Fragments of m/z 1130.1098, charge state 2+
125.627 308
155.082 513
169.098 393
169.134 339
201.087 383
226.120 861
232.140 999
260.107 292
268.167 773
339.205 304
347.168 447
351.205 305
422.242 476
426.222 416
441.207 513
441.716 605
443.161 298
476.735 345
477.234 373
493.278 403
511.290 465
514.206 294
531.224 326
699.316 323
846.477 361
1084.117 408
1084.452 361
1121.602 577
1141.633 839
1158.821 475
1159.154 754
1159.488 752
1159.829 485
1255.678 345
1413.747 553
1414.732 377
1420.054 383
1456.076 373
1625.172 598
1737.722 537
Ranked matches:
- KVQVEYVSANPTGPLHIGHGR (prob. 0.90)
Chemical formula: C100H159N31O29
Calculated mass: 2258.1920 Da
Protein: Arginine--tRNA ligase (argS, Q72CN5)
Order not fixed by the main ion series: K1-V7, S8-A9, P11-I17, G18-H19, G20-R21
Explained peaks:
ion	m/z
y2	232.140
y4	426.222
y11	1141.633
y12	1255.678
y14	1413.747
b7	846.477
b3-NH3	339.205
p-NH3++	1121.602
internal-GPL	268.167

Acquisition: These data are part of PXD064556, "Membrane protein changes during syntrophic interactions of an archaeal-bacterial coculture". Species in the dataset: Nitratidesulfovibrio vulgaris str. Hildenborough and Methanococcus maripaludis S2. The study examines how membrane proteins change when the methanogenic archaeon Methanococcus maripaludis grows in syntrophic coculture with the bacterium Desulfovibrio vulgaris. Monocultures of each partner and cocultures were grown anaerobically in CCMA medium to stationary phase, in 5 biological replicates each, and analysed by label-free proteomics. Recorded for this sample: material: whole cells; medium: CCMA medium, anaerobic, 37 °C; time: stationary phase. Enzymatic digestion was performed using trypsin. The mass spectrometer used was Orbitrap Exploris 480, with HCD as the fragmentation method.